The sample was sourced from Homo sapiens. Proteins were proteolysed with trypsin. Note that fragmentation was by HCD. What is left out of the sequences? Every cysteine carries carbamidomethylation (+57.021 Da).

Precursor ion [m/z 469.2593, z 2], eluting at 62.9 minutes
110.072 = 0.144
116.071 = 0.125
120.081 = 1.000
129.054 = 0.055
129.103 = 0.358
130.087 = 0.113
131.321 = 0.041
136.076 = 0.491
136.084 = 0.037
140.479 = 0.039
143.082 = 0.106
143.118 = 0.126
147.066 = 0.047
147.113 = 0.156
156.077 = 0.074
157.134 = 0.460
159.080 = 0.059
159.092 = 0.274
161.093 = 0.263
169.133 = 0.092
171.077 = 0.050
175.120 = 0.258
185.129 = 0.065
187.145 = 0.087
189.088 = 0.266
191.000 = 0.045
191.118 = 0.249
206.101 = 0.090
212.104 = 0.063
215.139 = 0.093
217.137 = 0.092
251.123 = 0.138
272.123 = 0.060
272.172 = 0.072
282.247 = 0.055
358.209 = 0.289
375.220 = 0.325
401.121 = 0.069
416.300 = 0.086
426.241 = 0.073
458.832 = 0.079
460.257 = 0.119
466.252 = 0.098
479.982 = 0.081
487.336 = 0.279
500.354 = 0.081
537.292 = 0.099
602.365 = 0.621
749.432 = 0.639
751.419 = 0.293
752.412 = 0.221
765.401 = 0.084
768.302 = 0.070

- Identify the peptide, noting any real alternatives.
  STFDALRK
Estimated confidence: 0.99

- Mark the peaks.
  120.08 → F immonium
129.10 → y1-18
130.09 → y1-17
147.11 → y1
157.13 → int. AL-28
161.09 → a2
171.08 → b2-18
185.13 → int. AL
189.09 → b2
375.22 → y6^2
416.30 → y3
460.26 → parent-18^2
487.34 → y4
602.37 → y5
749.43 → y6

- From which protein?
  Carbohydrate sulfotransferase 15 (CHST15, Q7LFX5), residues 227 to 234.

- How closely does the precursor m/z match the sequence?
  The m/z should be 469.2587 in theory, so the error is +1.2 ppm.